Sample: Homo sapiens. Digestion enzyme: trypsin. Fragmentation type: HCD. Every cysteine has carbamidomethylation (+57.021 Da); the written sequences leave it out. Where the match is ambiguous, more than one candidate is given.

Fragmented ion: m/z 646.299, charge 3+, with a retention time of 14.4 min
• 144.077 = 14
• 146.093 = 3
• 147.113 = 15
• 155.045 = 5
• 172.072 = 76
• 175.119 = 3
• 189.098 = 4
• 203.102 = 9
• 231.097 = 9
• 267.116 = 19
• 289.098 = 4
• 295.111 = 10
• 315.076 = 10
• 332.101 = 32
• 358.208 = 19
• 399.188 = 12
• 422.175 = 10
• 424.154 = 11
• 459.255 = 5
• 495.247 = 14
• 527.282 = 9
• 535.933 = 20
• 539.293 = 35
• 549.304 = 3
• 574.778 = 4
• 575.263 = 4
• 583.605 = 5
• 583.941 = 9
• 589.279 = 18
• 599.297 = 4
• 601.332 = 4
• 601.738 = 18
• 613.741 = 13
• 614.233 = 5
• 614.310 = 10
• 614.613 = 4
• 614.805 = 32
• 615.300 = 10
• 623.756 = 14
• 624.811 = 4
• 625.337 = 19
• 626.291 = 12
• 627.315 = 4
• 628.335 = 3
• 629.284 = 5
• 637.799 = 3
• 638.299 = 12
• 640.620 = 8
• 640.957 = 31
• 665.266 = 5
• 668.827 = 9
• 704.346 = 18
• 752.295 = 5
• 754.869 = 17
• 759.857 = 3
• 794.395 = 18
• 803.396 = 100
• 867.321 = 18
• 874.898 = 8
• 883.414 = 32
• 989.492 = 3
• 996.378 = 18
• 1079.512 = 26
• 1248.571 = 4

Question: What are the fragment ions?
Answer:
* 147.113 = y1
* 358.208 = y3
* 459.255 = y4
* 1079.512 = y9
* 668.827 = y11++
* 704.346 = y12++
* 754.869 = y13++
* 803.396 = y14++
* 535.933 = y14+++
* 883.414 = y15++
* 589.279 = y15+++
* 172.072 = b1
* 332.101 = b2
* 794.395 = y14-H2O++
* 874.898 = y15-NH3++
* 315.076 = b2-NH3
* 144.077 = a1
* 640.620 = p-NH3+++
* 399.188 = internal PTAE
* 527.282 = internal PTAEK

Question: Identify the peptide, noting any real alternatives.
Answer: [+43.0058]-QCPTAEKPEQEHTPNK
Estimated probability: 99%
Also possible: n/a